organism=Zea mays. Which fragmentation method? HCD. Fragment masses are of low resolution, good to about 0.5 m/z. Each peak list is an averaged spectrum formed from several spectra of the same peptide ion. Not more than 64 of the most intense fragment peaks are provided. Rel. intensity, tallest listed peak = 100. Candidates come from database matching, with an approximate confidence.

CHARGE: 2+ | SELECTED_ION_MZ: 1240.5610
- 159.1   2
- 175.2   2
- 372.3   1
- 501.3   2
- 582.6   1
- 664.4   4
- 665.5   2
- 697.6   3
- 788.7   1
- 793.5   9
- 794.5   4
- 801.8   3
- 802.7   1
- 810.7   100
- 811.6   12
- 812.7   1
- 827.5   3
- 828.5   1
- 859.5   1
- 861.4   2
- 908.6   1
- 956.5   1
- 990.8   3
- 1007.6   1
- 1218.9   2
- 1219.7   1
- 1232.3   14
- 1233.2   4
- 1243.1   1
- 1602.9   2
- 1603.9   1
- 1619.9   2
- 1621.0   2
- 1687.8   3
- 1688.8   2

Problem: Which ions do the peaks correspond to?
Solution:
y1 +R 175.2
y6 664.4
y7 +E 793.5
y8 +D 908.6
y9 +V 1007.6
y12^2 +TER 697.6
y14^2 +PE 810.7
b3 +NAW 372.3
b7 861.4
b14 1687.8
y14-NH3 1602.9
immonium W 159.1
y6+i 665.5
y7+i 794.5
y14-NH3+i 1603.9
b14+i 1688.8

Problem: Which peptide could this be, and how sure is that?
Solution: NAWENMDPETERVDEYGLGVR (prob. 0.99)

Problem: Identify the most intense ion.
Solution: At m/z 810.7: y14^2, corresponding to the last 14 residues (PETERVDEYGLGVR), charge 2+.